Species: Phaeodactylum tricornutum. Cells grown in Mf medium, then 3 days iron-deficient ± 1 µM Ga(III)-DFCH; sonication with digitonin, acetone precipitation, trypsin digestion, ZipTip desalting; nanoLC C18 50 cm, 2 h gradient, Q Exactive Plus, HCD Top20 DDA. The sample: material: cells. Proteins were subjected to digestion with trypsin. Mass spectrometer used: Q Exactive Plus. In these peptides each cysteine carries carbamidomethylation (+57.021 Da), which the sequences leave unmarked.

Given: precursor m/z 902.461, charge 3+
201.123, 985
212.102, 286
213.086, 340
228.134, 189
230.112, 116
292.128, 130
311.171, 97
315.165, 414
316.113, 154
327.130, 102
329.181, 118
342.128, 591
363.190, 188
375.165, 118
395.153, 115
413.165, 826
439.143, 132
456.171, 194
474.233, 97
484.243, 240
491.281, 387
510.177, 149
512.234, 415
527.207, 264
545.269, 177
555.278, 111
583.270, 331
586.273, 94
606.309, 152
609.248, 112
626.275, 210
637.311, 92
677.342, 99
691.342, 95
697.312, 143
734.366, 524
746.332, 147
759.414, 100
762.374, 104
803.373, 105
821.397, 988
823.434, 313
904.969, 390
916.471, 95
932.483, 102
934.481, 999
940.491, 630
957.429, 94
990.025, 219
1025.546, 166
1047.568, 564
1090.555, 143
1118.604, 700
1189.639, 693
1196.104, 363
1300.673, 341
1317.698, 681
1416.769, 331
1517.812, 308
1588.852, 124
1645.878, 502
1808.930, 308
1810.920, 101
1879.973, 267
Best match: SINPDEAVAYGATVQAAILSGADKSEK
Certainty: 0.99
Alternative assignments: none
Molecular formula: C116H189N31O43
Matched intensity: 84%
Taxon: Phaeodactylum tricornutum
Fragment assignments:
201.123	b2
212.102	internal NP
213.086	internal PD
228.134	internal IN
230.112	internal GAT
292.128	internal AYG
311.171	internal TVQ-H2O
315.165	b3
316.113	internal DEA
327.130	internal NPD
329.181	internal TVQ
342.128	internal PDE
363.190	y3
413.165	internal PDEA
456.171	internal NPDE
491.281	y4
512.234	internal PDEAV
583.270	internal PDEAVA
606.309	y5
677.342	y6
734.366	y7
759.414	y15²⁺
821.397	y8
823.434	y17²⁺
904.969	y18²⁺
916.471	y9-H2O
934.481	y9
940.491	y19²⁺
990.025	y20²⁺
1025.546	y21²⁺
1047.568	y10
1118.604	y11
1189.639	y12
1196.104	y24²⁺
1300.673	y13-NH3
1317.698	y13
1416.769	y14
1517.812	y15
1588.852	y16
1645.878	y17
1808.930	y18
1879.973	y19